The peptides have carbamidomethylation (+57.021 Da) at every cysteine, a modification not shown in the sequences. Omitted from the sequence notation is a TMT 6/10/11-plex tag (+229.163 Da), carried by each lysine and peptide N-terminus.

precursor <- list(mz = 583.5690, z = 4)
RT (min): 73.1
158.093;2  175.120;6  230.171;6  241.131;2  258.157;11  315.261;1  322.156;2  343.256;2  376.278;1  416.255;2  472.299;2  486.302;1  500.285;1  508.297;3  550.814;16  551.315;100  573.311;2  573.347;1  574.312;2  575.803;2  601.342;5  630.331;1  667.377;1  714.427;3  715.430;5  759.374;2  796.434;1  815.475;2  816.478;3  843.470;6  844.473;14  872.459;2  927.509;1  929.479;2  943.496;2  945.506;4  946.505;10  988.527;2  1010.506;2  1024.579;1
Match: DIDM[+15.9949]TTLGKNNDYK, 50%
Peaks accounted for: 230.171 -> whole tag, 376.278 -> y1, 573.311 -> b3

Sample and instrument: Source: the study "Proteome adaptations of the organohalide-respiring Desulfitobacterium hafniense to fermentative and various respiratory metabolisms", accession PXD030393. The sample is from Desulfitobacterium hafniense DCB-2. Recorded for this sample: strain: DCB-2; material: cells; extract: OFF-Gel peptide fraction; fraction: 02. Peptides were produced with trypsin as the protease. Spectra were recorded on Orbitrap Fusion Lumos using HCD fragmentation.